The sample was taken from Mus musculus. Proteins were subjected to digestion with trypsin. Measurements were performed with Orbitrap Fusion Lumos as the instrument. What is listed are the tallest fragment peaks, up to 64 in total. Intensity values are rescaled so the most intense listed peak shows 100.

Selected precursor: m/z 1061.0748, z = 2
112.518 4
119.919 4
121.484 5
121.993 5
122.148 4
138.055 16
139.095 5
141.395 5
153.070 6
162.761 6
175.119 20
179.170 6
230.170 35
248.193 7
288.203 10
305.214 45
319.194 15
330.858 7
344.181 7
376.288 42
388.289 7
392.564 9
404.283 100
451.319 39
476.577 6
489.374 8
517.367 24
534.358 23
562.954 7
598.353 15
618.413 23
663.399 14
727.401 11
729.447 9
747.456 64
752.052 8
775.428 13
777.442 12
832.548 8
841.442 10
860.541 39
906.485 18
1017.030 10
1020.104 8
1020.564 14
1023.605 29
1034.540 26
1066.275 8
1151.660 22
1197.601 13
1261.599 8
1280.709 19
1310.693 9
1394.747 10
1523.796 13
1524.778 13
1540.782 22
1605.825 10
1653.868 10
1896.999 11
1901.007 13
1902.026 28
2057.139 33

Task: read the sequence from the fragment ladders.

The 2+ precursor ion, m/z 1061.0748, has neutral mass 2120.135 Da.

From the C-terminus, the y series, with water plus one proton (19.018) as its origin:
y1 451.319: +432.301 = K(+304.21)
y2 598.353: +147.034 = M(+15.99)
y3 727.401: +129.048 = E
y4 841.442: +114.041 = N
y 1261.599: +420.157 = an open gap
Step from the final y ion to the whole peptide (MH+): 859.54 = an open gap

b series, read from the N-terminus, beginning at a proton (1.007):
b1 404.283: +403.276 = V with the terminal +304.21
b2 517.367: +113.084 = L/I
b3 618.413: +101.046 = T
b4 747.456: +129.043 = E
b5 860.541: +113.085 = L/I
b6 1023.605: +163.064 = Y
b7 1151.660: +128.055 = Q
b8 1280.709: +129.049 = E
b9 1394.747: +114.038 = N
b10 1523.796: +129.049 = E
Subtract the last b ion from the whole peptide (MH+, less water): 579.34 = a gap that could be K(+304.21) + M(+15.99)

The peptide that matches is (tmtpro)-VITELYQENEM(ox)K(tmtpro), with a calculated mass of 2120.132 Da. The masses do not tell L from I, so that choice is not read from the ladders.

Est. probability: 0.99
Annotation:
ion	m/z
intact tag	305.214
int(ITE)	344.181
a1	376.288
b1	404.283
y1	451.319
a2	489.374
b2	517.367
y2-CH4SO	534.358
y2	598.353
b3	618.413
y3-CH4SO	663.399
y3	727.401
b4-H2O	729.447
b4	747.456
y4-CH4SO	777.442
a5	832.548
y4	841.442
b5	860.541
y5-CH4SO	906.485
b6	1023.605
y6-CH4SO	1034.540
b7	1151.660
y7-CH4SO	1197.601
y7	1261.599
b8	1280.709
y8-CH4SO	1310.693
b9	1394.747
b10	1523.796
y10-CH4SO	1540.782
y11-CH4SO	1653.868